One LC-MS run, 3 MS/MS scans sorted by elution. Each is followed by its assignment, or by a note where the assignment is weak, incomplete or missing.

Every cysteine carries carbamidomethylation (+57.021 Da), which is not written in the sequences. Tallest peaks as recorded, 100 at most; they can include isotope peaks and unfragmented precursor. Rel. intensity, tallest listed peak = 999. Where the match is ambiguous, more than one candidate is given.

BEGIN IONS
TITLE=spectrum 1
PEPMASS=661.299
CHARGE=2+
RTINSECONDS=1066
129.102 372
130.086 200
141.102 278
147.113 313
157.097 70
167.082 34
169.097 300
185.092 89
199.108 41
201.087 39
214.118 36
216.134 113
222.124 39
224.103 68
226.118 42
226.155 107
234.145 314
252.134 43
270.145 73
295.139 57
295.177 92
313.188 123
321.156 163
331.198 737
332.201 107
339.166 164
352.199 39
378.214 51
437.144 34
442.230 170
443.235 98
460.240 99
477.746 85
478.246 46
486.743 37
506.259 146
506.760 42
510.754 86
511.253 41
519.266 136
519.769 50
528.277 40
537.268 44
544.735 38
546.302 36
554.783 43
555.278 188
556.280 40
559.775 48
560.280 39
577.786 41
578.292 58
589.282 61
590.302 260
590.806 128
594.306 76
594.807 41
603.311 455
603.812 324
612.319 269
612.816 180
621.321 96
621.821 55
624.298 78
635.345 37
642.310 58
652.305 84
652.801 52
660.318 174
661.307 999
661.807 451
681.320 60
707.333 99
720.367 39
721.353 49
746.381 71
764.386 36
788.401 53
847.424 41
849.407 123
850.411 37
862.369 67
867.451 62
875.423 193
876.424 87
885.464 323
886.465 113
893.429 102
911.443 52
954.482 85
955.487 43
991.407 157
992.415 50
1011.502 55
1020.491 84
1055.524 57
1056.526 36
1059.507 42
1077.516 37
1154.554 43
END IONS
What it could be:
  PATS[Phospho]PKAEEPSK (probable)
Formula: C53H89N14O23P
Monoisotopic mass: 1320.5963 Da
Protein match: Neuromodulin (Gap43, P06837)
Peak labels:
ion	m/z
precursor++	661.307
y3	331.198
precursor++ M+1	661.807
y1-H2O	129.102
y8	885.464
y2	234.145
y1	147.113
b2	169.097
a2	141.102
precursor-H3PO4++	612.319
y1-NH3	130.086
int PKAEE	555.278
precursor-H3PO4++ M+1	612.816
y4-H2O	442.230
b4-H3PO4	339.166
b9	991.407
y3-H2O	313.188
y8 M+1	886.465
y2-H2O	216.134
int PK	226.155
y3 M+1	332.201
b9-H3PO4	893.429
y4	460.240
y4-H2O M+1	443.235
int PS	185.092
y9-H3PO4++	477.746
y9-H3PO4	954.482
precursor-H2O++	652.305
b3	270.145
int PS-CO	157.097
b8	862.369
y8-H2O	867.451
y5	589.282
y6-H2O	642.310
precursor-H2O++ M+1	652.801
b9 M+1	992.415
y9-H3PO4++ M+1	478.246
y9-H3PO4 M+1	955.487
b3-H2O	252.134
y10-H3PO4++	528.277
int PKAEE M+1	556.280
int AE	201.087
b10++	544.735
b11-H3PO4	1077.516
b7-H3PO4	635.345
b8-H3PO4	764.386
int PS-H2O	167.082
b4	437.144

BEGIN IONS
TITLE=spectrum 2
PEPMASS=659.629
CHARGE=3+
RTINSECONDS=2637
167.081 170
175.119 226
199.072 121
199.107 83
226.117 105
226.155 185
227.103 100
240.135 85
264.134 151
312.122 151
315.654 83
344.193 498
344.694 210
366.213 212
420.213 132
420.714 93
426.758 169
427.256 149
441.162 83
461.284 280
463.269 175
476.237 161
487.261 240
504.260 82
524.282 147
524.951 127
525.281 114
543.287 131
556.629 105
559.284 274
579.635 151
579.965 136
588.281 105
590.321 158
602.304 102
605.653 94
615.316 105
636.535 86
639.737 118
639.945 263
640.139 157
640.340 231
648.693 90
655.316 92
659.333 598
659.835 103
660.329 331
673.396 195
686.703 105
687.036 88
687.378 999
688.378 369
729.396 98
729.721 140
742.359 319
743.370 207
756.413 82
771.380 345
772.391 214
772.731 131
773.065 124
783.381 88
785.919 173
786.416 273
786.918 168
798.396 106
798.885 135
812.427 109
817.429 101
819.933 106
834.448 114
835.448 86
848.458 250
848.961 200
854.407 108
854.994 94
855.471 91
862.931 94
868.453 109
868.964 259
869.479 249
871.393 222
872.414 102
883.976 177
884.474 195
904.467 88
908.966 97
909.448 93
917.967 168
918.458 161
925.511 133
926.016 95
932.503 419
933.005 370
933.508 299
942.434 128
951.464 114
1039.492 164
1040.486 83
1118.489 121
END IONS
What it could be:
  GPQYRAS[Phospho]PPAESMSVYR at M+1 (probable)
Formula: C82H127N24O29PS
Monoisotopic mass: 1974.8659 Da
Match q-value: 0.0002
Protein match: Protein TANC2 (Tanc2, A2A690)
Peak labels:
ion	m/z
y6	742.359
y1	175.119
y7	871.393
y9	1039.492
y4	524.282
b8-H3PO4++	420.213
y8	942.434
y4 M+1	525.281
y14-H3PO4++	798.396
b5	602.304
b8-H3PO4++ M+1	420.714
y5	655.316
b10-H3PO4++	504.260

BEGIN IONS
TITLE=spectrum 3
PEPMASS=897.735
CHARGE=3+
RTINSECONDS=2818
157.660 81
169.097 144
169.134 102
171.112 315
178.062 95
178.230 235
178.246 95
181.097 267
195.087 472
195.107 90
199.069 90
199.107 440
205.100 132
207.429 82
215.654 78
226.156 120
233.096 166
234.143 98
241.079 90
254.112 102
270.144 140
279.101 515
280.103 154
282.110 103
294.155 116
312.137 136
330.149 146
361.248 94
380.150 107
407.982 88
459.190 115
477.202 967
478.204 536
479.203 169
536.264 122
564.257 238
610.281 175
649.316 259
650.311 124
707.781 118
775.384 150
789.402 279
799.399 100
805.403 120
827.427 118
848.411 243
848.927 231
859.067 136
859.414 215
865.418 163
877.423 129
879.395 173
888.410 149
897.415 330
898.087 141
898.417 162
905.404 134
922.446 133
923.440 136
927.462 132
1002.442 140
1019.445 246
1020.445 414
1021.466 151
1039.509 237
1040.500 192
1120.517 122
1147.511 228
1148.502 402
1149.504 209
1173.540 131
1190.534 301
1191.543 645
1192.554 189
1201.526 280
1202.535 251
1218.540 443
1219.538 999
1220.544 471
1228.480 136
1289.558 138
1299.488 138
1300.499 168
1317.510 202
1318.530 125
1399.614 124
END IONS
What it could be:
  REFMPKPVNMS[Phospho]STDAN[Deamidated]GVGPSSSSK (possible)
  REFMPKPVNMS[Phospho]STDANGVGPSSSSK at M+1 (unlikely)
A deamidated peptide is hard to tell from a heavier isotope of the unmodified one.
Peak labels (best match):
ion	m/z
b6	789.402
y7	649.316
b4	564.257
b11-H3PO4++	650.311
a4	536.264
y9	805.403
y2	234.143

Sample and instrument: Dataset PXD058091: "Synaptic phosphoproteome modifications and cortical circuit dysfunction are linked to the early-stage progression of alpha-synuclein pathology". Source organism: Mus musculus. The peptides come from proteins digested with trypsin. Spectra were recorded on Orbitrap Fusion Lumos using HCD fragmentation.